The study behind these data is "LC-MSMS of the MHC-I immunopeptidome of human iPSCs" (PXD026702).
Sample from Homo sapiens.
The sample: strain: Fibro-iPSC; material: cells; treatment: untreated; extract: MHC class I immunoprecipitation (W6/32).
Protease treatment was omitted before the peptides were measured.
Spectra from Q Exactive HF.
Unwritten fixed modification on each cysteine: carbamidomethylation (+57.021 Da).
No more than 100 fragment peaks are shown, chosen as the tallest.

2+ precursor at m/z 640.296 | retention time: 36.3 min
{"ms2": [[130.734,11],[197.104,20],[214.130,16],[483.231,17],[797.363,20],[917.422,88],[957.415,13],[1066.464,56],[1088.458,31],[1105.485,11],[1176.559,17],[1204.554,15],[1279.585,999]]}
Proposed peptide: GRPGDRYDGMVG (90%)
Mods: none
Formula: C52H82N18O18S
Calculated mass: 1278.5775 Da
Bond coverage: 5 of 11
Taxon: Homo sapiens
Precursor neutral mass: 1278.577 Da
Order taken from the database: G1-R2, P3-D5, R6-D8, G9-M10
Identified fragments: b2-NH3 197.104 | b2 214.130 | b5 483.231 | y7 797.363 | b8 917.422 | b9-NH3 957.415 | y10 1066.464 | b10-NH3 1088.458 | b10 1105.485 | a11 1176.559 | b11 1204.554 | prec 1279.585